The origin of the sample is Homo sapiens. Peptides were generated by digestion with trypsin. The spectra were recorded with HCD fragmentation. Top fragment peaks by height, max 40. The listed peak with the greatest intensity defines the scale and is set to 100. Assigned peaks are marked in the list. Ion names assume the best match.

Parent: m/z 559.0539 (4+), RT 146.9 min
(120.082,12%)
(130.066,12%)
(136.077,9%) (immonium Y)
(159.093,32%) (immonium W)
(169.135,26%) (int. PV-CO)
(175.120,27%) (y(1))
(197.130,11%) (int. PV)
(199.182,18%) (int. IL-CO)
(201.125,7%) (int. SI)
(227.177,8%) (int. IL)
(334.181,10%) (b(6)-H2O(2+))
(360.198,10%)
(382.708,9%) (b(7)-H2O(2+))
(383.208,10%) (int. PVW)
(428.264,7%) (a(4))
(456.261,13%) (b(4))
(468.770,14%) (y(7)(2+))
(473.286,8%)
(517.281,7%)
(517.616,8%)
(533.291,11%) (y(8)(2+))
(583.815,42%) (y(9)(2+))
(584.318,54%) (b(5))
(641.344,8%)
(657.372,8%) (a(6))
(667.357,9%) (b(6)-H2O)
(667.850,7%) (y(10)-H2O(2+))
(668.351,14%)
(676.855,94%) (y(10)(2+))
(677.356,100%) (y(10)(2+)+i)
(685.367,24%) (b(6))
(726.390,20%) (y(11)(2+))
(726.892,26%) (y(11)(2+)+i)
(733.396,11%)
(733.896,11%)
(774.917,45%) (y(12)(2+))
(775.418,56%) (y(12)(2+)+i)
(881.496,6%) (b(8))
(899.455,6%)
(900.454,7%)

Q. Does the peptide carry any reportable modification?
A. No, nothing to report.

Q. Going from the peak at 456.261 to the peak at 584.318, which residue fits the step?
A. Delta = 128.057; match: glutamine (Q) (residue mass 128.059).

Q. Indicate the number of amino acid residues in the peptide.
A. 18 residues.

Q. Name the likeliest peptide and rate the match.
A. ERGLQTPVWTEYESILRR (prob. 0.99)

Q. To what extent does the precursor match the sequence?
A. Expected m/z 559.0486; deviation +9.6 ppm.

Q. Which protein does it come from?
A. Fucose mutarotase (FUOM, A2VDF0), residues 87 to 104.